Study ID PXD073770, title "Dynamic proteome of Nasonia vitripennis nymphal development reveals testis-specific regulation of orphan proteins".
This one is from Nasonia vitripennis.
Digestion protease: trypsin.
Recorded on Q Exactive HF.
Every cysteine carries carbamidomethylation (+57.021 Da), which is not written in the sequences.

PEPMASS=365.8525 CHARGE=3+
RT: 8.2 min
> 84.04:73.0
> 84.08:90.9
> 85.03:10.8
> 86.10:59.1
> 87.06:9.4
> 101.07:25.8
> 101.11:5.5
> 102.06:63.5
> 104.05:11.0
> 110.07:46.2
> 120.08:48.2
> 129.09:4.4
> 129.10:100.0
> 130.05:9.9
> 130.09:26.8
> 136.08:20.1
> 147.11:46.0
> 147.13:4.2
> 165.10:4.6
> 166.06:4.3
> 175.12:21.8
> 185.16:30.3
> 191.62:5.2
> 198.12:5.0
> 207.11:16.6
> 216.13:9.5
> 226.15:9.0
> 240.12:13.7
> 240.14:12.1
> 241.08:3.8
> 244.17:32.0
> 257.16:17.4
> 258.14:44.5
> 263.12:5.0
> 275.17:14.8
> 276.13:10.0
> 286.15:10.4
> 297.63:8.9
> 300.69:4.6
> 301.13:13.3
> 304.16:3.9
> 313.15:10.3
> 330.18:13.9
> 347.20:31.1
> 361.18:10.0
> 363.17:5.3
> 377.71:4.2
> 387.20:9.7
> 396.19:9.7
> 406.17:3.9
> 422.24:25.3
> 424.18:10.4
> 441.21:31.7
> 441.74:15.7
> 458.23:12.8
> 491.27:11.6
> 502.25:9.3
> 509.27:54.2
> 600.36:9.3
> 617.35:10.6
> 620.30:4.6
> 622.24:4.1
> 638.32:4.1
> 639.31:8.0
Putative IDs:
#1 KSNQESFQK, probability 99%
Modifications: none
Theoretical neutral mass: 1094.5356 Da
Error: +0.0 ppm
Share of listed intensity explained: 60%
Backbone bonds with an ion: 7 of 8
Taxon: Nasonia vitripennis
Measured neutral mass: 1094.536 Da
Peak annotations:
m/z 84.04: imm(E-18)
m/z 84.08: imm(K-17)
m/z 87.06: imm(N)
m/z 101.07: imm(Q)
m/z 101.11: a1
m/z 102.06: imm(E)
m/z 120.08: imm(F)
m/z 129.10: y1-18
m/z 130.09: y1-17
m/z 147.11: y1
m/z 198.12: b2-18
m/z 216.13: b2
m/z 257.16: y2-18
m/z 258.14: y2-17
m/z 275.17: y2
m/z 313.15: b3-17
m/z 330.18: b3
m/z 363.17: SFQ internal
m/z 422.24: y3
m/z 441.21: b4-17
m/z 458.23: b4
m/z 491.27: y4-18
m/z 509.27: y4
m/z 620.30: y5-18
m/z 638.32: y5